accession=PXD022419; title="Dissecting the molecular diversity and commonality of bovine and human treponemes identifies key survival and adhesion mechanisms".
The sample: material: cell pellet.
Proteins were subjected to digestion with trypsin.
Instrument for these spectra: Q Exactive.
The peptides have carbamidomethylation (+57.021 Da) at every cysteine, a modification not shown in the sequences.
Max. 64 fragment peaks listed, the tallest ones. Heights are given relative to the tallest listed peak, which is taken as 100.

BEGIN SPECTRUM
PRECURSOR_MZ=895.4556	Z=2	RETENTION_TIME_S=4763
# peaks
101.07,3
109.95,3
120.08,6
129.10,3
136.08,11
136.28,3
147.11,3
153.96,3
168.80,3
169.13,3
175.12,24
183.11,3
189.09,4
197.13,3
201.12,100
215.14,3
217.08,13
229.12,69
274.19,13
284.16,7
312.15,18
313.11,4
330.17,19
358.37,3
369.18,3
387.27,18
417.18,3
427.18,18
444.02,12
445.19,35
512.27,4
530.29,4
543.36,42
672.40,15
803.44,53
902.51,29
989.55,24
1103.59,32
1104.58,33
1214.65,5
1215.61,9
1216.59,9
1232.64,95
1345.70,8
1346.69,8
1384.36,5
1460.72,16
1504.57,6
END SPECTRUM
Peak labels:
175.12: y1
274.19: y2
387.27: y3
543.36: y5
672.40: y6
803.44: y7
902.51: y8
989.55: y9
1103.59: y10
1232.64: y11
1345.70: y12
1460.72: y13
229.12: b2
330.17: b3
445.19: b4
1215.61: y11-17
312.15: b3-18
427.18: b4-18
201.12: a2
189.09: TD-28 internal
197.13: LT-18 internal
215.14: LT internal
217.08: TD internal
417.18: VMEG internal
Candidate: DLTDIENSVMEGVIVR, probability 99%
Mods: none | Elemental formula: C75H128N20O28S | Monoisotopic mass: 1788.8928 Da | Precursor mass error: +2.2 ppm | Share of listed intensity explained: 82% | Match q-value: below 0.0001 | Source protein: Flagellar motor switch protein FliM (fliM, A0A0B7GXU4)